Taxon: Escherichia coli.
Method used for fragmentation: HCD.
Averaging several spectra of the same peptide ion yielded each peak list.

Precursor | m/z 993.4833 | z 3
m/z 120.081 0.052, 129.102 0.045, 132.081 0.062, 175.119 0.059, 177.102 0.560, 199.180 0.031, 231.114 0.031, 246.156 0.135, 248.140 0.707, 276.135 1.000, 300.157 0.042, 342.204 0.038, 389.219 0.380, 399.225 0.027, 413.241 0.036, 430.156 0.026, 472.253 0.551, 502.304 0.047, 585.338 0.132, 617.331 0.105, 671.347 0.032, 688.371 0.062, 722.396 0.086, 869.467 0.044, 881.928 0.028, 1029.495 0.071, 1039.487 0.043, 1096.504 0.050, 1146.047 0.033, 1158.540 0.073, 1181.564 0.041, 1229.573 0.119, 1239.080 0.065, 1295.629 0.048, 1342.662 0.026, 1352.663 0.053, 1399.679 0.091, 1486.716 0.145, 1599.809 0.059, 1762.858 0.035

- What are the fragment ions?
  b2 276.135
a2 248.140
a1 177.102
y4 472.253
b3 389.219
y13 1486.716
y2 246.156
y5 585.338
y10 1229.573
b5 617.331
y12 1399.679
y6 722.396
y9 1158.540
y8 1029.495
y22++ 1239.080
b6 688.371
y1 175.119
y14 1599.809
imm F 120.081
y19++ 1096.504
y23++ 1295.629
b4 502.304
y7 869.467
y18++ 1039.487
int IDA 300.157
y21++ 1181.564
int IID 342.204
int AIID 413.241
y15 1762.858
y20++ 1146.047
y15++ 881.928
int IDAV 399.225
int NGEE 430.156
y11 1342.662

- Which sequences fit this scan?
  [Carbamidomethyl]-FAIIDAVNGEEYLSGLAEC[Carbamidomethyl]FHLPEAR
Est. probability: 0.99